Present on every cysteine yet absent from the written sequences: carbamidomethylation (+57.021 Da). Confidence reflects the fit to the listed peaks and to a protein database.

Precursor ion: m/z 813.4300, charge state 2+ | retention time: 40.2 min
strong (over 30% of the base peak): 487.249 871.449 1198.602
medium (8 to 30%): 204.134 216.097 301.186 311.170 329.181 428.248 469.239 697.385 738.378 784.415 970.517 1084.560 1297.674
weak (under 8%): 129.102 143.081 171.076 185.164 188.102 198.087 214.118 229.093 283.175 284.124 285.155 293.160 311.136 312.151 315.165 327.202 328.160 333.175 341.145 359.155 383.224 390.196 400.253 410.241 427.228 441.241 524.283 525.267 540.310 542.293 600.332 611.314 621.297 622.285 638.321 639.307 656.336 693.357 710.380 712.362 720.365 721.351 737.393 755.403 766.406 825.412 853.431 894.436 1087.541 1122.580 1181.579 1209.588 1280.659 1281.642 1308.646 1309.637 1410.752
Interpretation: NTLVNNVSSPLPGEGK
Confidence: 99%
Monoisotopic mass: 1624.8420 Da | Intensity explained: 90% | Bond coverage: 13 of 15 | Species: Homo sapiens | Observed mass: 1624.845 Da | Order not shown by the fragments: N1-T2, G15-K16
Assignments:
129.102	y1-H2O+
188.102	a2+
198.087	b2-H2O+
204.134	y2+
214.118	internal VN
216.097	b2+
229.093	internal NN
284.124	internal PGE
301.186	a3+
311.170	b3-H2O+
312.151	b3-NH3+
315.165	y3-H2O+
327.202	internal LVN
328.160	internal VNN
329.181	b3+
333.175	y3+
341.145	internal PGEG
390.196	y4+
400.253	a4+
410.241	b4-H2O+
427.228	y9-H2O++
428.248	b4+
441.241	internal LVNN
469.239	y5-H2O+
487.249	y5+
524.283	b5-H2O+
525.267	b5-NH3+
542.293	b5+
600.332	y6+
638.321	b6-H2O+
639.307	b6-NH3+
656.336	b6+
697.385	y7+
737.393	b7-H2O+
738.378	b7-NH3+
755.403	b7+
766.406	y8-H2O+
784.415	y8+
825.412	b8-NH3+
853.431	y9-H2O+
871.449	y9+
970.517	y10+
1084.560	y11+
1122.580	b11-NH3+
1181.579	y12-NH3+
1198.602	y12+
1297.674	y13+
1410.752	y14+

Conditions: In terms of species, the sample is from Homo sapiens. Fragmentation mode: HCD.